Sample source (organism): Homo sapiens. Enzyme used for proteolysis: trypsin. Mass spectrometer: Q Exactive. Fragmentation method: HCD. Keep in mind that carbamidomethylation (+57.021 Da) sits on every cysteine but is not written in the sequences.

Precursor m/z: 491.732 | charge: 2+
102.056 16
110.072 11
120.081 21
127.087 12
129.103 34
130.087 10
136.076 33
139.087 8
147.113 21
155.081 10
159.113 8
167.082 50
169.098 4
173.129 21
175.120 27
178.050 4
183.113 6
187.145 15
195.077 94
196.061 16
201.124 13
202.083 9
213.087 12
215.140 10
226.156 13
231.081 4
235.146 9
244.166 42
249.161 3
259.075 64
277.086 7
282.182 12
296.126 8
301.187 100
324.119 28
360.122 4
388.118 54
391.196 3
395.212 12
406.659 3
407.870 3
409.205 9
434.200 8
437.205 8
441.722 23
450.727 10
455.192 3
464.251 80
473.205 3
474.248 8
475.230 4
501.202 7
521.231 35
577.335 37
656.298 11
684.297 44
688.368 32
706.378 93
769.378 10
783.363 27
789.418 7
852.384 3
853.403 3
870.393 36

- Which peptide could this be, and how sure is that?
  {"EM[Oxidation]ELYGPK": 0.99}

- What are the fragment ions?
  102.056 -> a1 | 127.087 -> internal-GP-CO | 129.103 -> y1-H2O | 130.087 -> y1-NH3 | 136.076 -> Imm-Y | 147.113 -> y1 | 155.081 -> internal-GP | 213.087 -> b2-CH4SO | 226.156 -> y2-H2O | 244.166 -> y2 | 259.075 -> b2-H2O | 277.086 -> b2 | 301.187 -> y3 | 388.118 -> b3-H2O | 464.251 -> y4 | 501.202 -> b4-H2O | 577.335 -> y5 | 688.368 -> y6-H2O | 706.378 -> y6 | 789.418 -> y7-CH4SO

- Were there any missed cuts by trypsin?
  Missed cleavages: none.